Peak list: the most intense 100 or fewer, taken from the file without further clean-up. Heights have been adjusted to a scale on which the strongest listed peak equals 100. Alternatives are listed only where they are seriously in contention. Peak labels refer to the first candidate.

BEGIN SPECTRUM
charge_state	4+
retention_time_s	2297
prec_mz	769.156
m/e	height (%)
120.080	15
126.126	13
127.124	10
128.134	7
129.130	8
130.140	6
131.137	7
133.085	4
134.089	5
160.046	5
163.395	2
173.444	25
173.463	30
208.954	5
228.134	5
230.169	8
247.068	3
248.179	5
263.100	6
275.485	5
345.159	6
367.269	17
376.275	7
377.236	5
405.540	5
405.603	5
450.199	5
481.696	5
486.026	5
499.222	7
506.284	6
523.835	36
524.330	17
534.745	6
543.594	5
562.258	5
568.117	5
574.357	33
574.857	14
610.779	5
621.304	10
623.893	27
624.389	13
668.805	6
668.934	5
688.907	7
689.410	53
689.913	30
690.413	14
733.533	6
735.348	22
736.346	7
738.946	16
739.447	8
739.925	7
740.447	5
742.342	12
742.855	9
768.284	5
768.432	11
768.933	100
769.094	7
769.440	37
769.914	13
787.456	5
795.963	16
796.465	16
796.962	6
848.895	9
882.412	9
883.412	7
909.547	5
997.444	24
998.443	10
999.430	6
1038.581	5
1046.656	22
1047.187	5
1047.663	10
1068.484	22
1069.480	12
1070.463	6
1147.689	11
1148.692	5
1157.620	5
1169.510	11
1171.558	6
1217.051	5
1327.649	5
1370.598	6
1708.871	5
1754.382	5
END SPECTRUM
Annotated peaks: y8^2+ at 689.410 | y5^2+ at 523.835 | y6^2+ at 574.357 | y8^2+ isotope at 689.913 | y7^2+ at 623.893 | b6 at 997.444 | b4 at 735.348 | y5 at 1046.656 | b7 at 1068.484 | y2^2+ at 367.269 | y9^2+ at 738.946 | y10^2+ at 795.963 | y10^2+ isotope at 796.465 | imm. F at 120.080 | y6^2+ isotope at 574.857 | y8^2+ 2nd isotope at 690.413 | y7^2+ isotope at 624.389 | tag reporter at 126.126 | b7 isotope at 1069.480 | b8 at 1169.510 | y6 at 1147.689 | b6 isotope at 998.443 | tag reporter at 127.124 | y5 isotope at 1047.663 | b3 at 621.304 | b5 at 882.412 | cleaved tag at 230.169 | y9^2+ isotope at 739.447 | tag reporter at 129.130 | tag reporter at 131.137 | b4 isotope at 736.346 | b5 isotope at 883.412 | y1 at 376.275 | tag reporter at 128.134 | internal-FD at 263.100 | b2 at 506.284 | y10^2+ 2nd isotope at 796.962 | y2 at 733.533 | b10 at 1370.598 | tag reporter at 130.140 | internal-NVM at 345.159 | y6 isotope at 1148.692 | b1 at 377.236 | internal-NL at 228.134 | y10-NH3^2+ at 787.456
Putative peptide: [+229.1629]-FEDNFDATSNLNVMVTPTDK[+229.1629]K[+229.1629] (99%)
Matched intensity: 57%
Bond coverage: 17 of 20
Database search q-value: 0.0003
Protein's organism: Arabidopsis thaliana
Measured neutral mass: 3072.595 Da

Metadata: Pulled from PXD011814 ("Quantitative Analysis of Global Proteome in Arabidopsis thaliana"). Species of origin: Arabidopsis thaliana. Sample details: material: seedling. Enzyme used for proteolysis: trypsin. Fragment spectra were generated by HCD and measured on Q Exactive.